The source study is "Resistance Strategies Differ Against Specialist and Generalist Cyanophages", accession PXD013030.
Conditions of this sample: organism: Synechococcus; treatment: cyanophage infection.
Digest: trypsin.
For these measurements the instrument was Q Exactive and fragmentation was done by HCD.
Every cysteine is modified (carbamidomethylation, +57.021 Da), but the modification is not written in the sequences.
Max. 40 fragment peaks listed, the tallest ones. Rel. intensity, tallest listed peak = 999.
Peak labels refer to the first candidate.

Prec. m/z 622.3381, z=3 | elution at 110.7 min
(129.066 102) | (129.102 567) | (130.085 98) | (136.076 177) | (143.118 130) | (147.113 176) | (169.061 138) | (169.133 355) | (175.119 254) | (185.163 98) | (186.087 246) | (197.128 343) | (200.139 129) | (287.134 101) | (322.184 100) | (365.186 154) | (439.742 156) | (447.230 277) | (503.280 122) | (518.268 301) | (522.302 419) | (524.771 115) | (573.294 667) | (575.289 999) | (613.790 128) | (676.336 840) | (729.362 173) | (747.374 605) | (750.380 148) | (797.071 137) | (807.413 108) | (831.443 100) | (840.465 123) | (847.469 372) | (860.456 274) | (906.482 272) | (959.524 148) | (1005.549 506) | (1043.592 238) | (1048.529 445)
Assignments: 129.066 -> internal GA, 169.061 -> b2-NH3, 175.119 -> y1, 186.087 -> b2, 287.134 -> b3, 365.186 -> y8-H2O^2, 447.230 -> y4, 503.280 -> b10^2, 518.268 -> y5, 575.289 -> y6, 676.336 -> y7, 729.362 -> y8-H2O, 747.374 -> y8, 807.413 -> b8, 840.465 -> y17^2, 860.456 -> y9, 906.482 -> b9, 959.524 -> y10, 1005.549 -> b10
First choice: GQTIQAHAVVIATGASANR
Est. probability: 99%
Close rivals: -
Formula: C78H133N27O26
Calculated mass: 1863.9915 Da
Precursor mass error: +0.5 ppm
Matched intensity: 53%
Specificity: one end was not made by the enzyme
Order not fixed by the main ion series: G1-Q2, I4-A8, S16-N18